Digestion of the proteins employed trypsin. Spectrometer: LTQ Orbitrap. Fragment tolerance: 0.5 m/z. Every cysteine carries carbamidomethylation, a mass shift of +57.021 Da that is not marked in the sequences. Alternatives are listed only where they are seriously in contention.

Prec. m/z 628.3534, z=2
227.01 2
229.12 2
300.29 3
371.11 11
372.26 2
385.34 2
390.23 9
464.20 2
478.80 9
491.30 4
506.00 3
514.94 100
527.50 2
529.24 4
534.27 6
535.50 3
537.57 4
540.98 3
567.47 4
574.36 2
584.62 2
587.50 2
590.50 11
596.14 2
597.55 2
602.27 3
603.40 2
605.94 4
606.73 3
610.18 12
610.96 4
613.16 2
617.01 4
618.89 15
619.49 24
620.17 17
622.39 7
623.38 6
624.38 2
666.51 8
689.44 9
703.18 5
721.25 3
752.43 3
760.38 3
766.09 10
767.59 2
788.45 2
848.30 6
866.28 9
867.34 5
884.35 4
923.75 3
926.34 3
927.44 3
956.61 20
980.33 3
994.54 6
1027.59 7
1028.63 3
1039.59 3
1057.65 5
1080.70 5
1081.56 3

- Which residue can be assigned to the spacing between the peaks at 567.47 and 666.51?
  Gap 99.04: valine (V), residue mass 99.07.

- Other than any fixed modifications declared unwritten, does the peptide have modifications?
  No modifications to list.

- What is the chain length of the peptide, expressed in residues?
  Residues: 13.

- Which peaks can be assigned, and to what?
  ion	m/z
y4	390.23
y5	491.30
y6	590.50
y7	689.44
y8	760.38
y10	956.61
y10^2	478.80
y11	1027.59
b2	229.12
b3	300.29
b6	567.47
b7	666.51
b11	994.54
p-18^2	619.49
y11 isotope	1028.63

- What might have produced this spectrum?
  1) VEAPVAVVTGASR (99%)